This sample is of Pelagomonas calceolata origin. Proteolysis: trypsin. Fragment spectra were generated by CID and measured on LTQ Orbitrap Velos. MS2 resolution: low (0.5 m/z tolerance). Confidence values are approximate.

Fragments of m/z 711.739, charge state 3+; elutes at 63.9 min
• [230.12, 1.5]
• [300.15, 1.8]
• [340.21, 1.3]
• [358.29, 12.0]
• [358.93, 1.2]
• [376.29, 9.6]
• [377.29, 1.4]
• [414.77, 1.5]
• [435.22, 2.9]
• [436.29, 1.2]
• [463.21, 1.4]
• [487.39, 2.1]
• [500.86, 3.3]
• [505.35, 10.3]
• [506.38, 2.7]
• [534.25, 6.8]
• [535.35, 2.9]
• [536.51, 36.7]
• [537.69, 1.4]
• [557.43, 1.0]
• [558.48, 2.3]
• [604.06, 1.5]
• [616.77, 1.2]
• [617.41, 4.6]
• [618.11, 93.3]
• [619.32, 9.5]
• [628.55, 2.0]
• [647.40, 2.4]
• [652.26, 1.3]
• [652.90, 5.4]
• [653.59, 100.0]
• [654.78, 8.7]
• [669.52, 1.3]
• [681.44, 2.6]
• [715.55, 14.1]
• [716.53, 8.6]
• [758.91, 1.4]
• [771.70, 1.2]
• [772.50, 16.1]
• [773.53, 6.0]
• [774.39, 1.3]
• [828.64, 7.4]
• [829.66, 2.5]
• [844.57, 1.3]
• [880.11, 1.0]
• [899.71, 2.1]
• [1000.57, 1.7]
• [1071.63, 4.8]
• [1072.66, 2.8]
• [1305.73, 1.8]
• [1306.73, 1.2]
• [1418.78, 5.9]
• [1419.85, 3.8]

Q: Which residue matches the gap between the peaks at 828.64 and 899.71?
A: The step is 71.07; alanine (A) has residue mass 71.04 and matches it.

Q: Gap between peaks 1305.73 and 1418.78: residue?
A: Gap of 113.05 observed, consistent with residue mass 113.08 for leucine or isoleucine (L/I).

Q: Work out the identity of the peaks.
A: 376.29 y_1 +K(tmt), 505.35 y_2 +E, 715.55 y_4 +PL, 828.64 y_5 +I, 899.71 y_6 +A, 681.44 y_10++, 558.48 b_4, 772.50 b_6 +DV, 1000.57 b_8 +PM, 500.86 b_8++, 1071.63 b_9 +A, 536.51 b_9++, 618.11 b_10++ +Y, 1305.73 b_11 +A, 653.59 b_11++, 1418.78 b_12 +I, 358.29 y_1-H2O or y_4++, 377.29 y_1 isotope, 506.38 y_2 isotope, 716.53 y_4 isotope, 773.53 b_6 isotope, 829.66 y_5 isotope, 1072.66 b_9 isotope, 1306.73 b_11 isotope, 1419.85 b_12 isotope

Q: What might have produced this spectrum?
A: (tmt)-VTGADVPMAYAIPLEK(tmt)
Chance of being right: 99%

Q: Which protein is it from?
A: Pyruvate dehydrogenase E1 component subunit beta (PCAL00307_LOCUS6309, A0A7S4E516), residues 321 to 336.